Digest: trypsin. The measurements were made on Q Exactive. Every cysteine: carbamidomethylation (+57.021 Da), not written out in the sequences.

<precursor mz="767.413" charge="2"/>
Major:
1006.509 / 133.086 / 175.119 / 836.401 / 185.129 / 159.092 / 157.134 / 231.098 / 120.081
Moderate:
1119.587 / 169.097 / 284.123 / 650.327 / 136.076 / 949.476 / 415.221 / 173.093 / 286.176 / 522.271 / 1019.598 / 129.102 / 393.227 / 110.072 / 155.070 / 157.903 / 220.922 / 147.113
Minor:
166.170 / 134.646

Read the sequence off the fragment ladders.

For precursor m/z 767.413 and charge 2+: neutral mass 1532.811 Da.

Start at 19.018 (water plus a proton) and follow the y series from the C-terminus:
y1 175.119: +156.101 = R
y3 393.227: +218.108 = a gap that fits A + F (order open)
y4 522.271: +129.044 = E
y5 650.327: +128.056 = Q
y6 836.401: +186.074 = W
y7 949.476: +113.075 = L/I
y8 1006.509: +57.033 = G
y9 1119.587: +113.078 = L/I
Interval from the last y ion to the full peptide (MH+): 414.23 = an unread stretch

Take a proton (1.007) as the start and read the b series from the N-terminus:
b2 185.129: +184.122 = a gap that fits A + L/I (order open)
b3 286.176: +101.047 = T
b4 415.221: +129.045 = E

Putting the steps together: [gap 184.122]TELGLWQE[gap 218.108]R. This is not a full sequence. Read L as L or I.

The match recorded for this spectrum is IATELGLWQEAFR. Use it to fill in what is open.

IA weighs 184.121, for the gap of 184.122.
AF weighs 218.106, for the gap of 218.108.
The whole peptide comes to 1532.799 Da, against 1532.811 measured.

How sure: 90%
Peaks accounted for: 1006.509: y(8), 175.119: y(1), 836.401: y(6), 185.129: b(2), 159.092: immonium W, 157.134: a(2), 231.098: int. TE, 120.081: immonium F, 1119.587: y(9), 650.327: y(5), 949.476: y(7), 415.221: b(4), 173.093: int. AT, 286.176: b(3), 522.271: y(4), 393.227: y(3)